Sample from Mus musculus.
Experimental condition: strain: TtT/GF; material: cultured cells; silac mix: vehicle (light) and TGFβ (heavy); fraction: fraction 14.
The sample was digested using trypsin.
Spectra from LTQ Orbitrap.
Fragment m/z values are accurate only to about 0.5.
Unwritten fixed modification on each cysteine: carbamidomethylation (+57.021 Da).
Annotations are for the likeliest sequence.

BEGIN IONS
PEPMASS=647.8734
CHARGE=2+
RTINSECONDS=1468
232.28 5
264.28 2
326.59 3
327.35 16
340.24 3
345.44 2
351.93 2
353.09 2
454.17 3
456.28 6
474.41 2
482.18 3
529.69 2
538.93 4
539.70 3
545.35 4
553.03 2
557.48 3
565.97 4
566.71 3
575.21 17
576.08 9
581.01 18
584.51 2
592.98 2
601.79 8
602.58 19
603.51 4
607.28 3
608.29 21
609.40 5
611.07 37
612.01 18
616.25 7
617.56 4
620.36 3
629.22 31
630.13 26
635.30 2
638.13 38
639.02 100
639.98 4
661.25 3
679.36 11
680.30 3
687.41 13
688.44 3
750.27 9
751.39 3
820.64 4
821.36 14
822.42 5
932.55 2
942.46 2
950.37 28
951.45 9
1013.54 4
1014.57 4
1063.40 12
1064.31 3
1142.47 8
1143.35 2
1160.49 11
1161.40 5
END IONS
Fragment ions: 340.24 (y7²⁺); 353.09 (y3); 454.17 (y4); 456.28 (b4-H2O); 545.35 (b5); 581.01 (y12²⁺); 608.29 (y6); 609.40 (y6 isotope); 616.25 (b6); 639.02 (precursor-H2O²⁺); 661.25 (y7-H2O); 679.36 (y7); 680.30 (y7 isotope); 687.41 (b7); 688.44 (b7 isotope); 750.27 (y8); 751.39 (y8 isotope); 821.36 (y9); 822.42 (y9 isotope); 942.46 (b10); 950.37 (y10); 951.45 (y10 isotope); 1013.54 (b11); 1063.40 (y11); 1064.31 (y11 isotope); 1142.47 (b12); 1143.35 (b12 isotope); 1160.49 (y12); 1161.40 (y12 isotope)
Sequence: K[Label:13C(6)]PLEAAAPGTAEK[Label:13C(6)]
Certainty: 99%
Modified residues: a heavy SILAC label on K1 and a heavy SILAC label on K13 | Calculated mass: 1293.7331 Da | Explained intensity: 52% | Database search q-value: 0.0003 | Source protein: Serpin H1 (Serpinh1, P19324) | Position in protein: 22-34 | Order not shown by the fragments: P8-G9